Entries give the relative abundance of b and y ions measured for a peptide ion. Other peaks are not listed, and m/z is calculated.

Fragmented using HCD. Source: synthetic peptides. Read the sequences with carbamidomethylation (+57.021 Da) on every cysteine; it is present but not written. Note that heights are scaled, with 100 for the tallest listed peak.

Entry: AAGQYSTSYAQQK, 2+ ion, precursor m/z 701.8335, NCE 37
143.081 86 b_2
147.113 14 y_1
200.103 30 b_3
275.171 34 y_2
328.162 36 b_4
403.230 22 y_3
474.267 58 y_4
491.225 11 b_5
637.330 31 y_5
724.362 52 y_6
766.337 6 b_8
825.410 47 y_7
912.442 100 y_8
1075.505 57 y_9
1260.585 6 y_11

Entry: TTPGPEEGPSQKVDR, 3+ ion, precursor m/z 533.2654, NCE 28
203.103 15 b_2
259.158 1 y_4++
290.146 1 y_2
357.177 1 b_4
389.214 2 y_3
415.230 1 y_7++
443.741 6 y_8++
508.262 4 y_9++
517.309 3 y_4
572.783 2 y_10++
621.310 24 y_11++
645.368 1 y_5
649.820 28 y_12++
698.347 100 y_13++
712.339 1 b_14++
732.400 1 y_6
748.871 1 y_14++
829.453 3 y_7
886.474 5 y_8
1015.517 2 y_9
1144.559 1 y_10
1241.612 1 y_11

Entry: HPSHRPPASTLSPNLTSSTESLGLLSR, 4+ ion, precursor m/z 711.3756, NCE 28
175.119 9 y_1
235.119 17 b_2
262.151 19 y_2
375.235 15 y_3
488.319 14 y_4
493.920 8 b_14+++
531.615 15 b_15+++
545.341 74 y_5
565.297 30 b_16+++
591.312 8 b_11++
625.833 16 y_12++
634.828 43 b_12++
658.425 17 y_6
700.015 5 b_20+++
712.364 77 b_6
740.376 100 b_14++
745.457 49 y_7
785.728 7 b_23+++
787.923 7 y_15++
796.918 40 b_15++
847.442 20 b_16++
874.499 26 y_8
890.958 6 b_17++
934.474 6 b_18++
967.486 8 b_9
975.547 19 y_9
1062.579 16 y_10
1093.035 5 b_21++
1149.611 20 y_11
1250.659 5 y_12

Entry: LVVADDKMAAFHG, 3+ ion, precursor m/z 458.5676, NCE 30
213.098 71 y_2
213.160 75 b_2
312.228 5 b_3
360.167 16 y_3
381.192 11 y_7++
383.265 8 b_4
431.204 18 y_4
438.705 20 y_8++
496.219 23 y_9++
498.292 17 b_5
502.241 28 y_5
531.737 53 y_10++
581.271 100 y_11++
630.806 11 y_12++
633.281 38 y_6
761.376 14 y_7
991.430 14 y_9
1062.467 12 y_10

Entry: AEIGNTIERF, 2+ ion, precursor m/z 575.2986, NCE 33
166.086 3 y_1
201.087 66 b_2
314.171 3 b_3
322.187 12 y_2
333.184 1 y_5++
371.193 2 b_4
390.206 1 y_6++
451.230 16 y_3
475.259 2 y_8++
485.235 1 b_5
492.759 1 b_9++
564.314 20 y_4
586.283 1 b_6
665.362 20 y_5
779.405 22 y_6
836.426 100 y_7
949.510 38 y_8
984.511 1 b_9
1078.553 1 y_9

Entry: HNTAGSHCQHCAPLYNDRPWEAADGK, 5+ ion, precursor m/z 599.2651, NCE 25
147.113 4 y_1
204.134 30 y_2
252.109 3 b_2
377.490 5 b_10+++
430.833 42 b_11+++
454.512 98 b_12+++
461.235 4 y_5
486.863 9 b_13+++
524.558 13 b_14+++
544.599 50 y_14+++
565.731 13 b_10++
572.773 4 y_10++
629.794 21 y_11++
645.746 9 b_11++
681.265 54 b_12++
711.326 40 y_12++
767.868 15 y_13++
786.333 10 b_14++
816.394 100 y_14++
844.694 8 b_21+++
851.913 8 y_15++
868.373 5 b_22+++

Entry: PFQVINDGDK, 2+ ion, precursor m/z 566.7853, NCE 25
147.113 11 y_1
245.128 92 b_2
262.140 1 y_2
319.161 23 y_3
331.161 2 y_6++
373.187 82 b_3
434.188 7 y_4
444.725 7 y_8++
472.255 33 b_4
518.259 19 y_9++
548.231 33 y_5
585.340 10 b_5
661.315 61 y_6
699.382 3 b_6
760.384 74 y_7
814.409 9 b_7
871.431 25 b_8
888.442 100 y_8
986.458 6 b_9
1035.510 37 y_9

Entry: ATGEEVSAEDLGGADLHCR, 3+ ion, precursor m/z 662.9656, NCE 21
173.092 30 b_2
175.119 2 y_1
359.156 13 b_4
488.199 9 b_5
557.259 5 y_10++
587.267 14 b_6
621.780 7 y_11++
657.299 100 y_12++
674.299 4 b_7
700.815 76 y_13++
750.349 42 y_14++
814.870 41 y_15++
879.392 9 y_16++
907.902 78 y_17++

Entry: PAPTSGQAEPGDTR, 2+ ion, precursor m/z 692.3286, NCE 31
169.097 12 b_2
175.119 2 y_1
276.167 34 y_2
367.198 2 b_4
545.268 26 y_5
608.284 100 y_12++
643.802 12 y_13++
674.310 11 y_6
745.348 13 y_7
839.389 6 b_9
873.406 4 y_8
930.428 11 y_9
1017.460 18 y_10
1108.491 5 b_12
1118.507 9 y_11
1215.560 17 y_12
1286.597 2 y_13

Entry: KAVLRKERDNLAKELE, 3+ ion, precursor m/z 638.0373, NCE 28
148.060 31 y_1
261.145 42 y_2
390.187 4 y_3
491.319 4 b_8++
518.282 4 y_4
544.291 6 y_9++
548.833 17 b_9++
605.854 3 b_10++
662.396 8 b_11++
672.859 4 y_11++
697.915 29 b_12++
761.962 79 b_13++
816.446 4 y_7
826.484 100 b_14++
856.986 5 y_14++
883.026 32 b_15++
892.505 10 y_15++

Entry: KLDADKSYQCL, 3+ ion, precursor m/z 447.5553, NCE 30
132.102 100 y_1
242.186 11 b_2
292.133 49 y_2
357.213 18 b_3
428.250 14 b_4
461.237 35 b_8++
525.267 66 b_9++
543.277 35 b_5
605.282 19 b_10++
671.372 10 b_6
921.468 9 b_8

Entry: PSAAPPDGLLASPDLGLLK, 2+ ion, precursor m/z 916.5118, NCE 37
147.113 55 y_1
185.092 62 b_2
256.129 100 b_3
260.197 53 y_2
327.166 49 b_4
430.302 29 y_4
543.386 36 y_5
753.432 46 y_15++
755.466 51 y_7
913.535 19 y_9
1026.619 24 y_10
1505.857 20 y_15

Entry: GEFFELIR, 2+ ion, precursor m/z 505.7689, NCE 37
175.119 47 y_1
187.071 48 b_2
288.203 17 y_2
334.140 9 b_3
339.203 2 y_5++
401.287 48 y_3
412.737 1 y_6++
481.208 1 b_4
530.330 95 y_4
677.398 100 y_5
824.466 62 y_6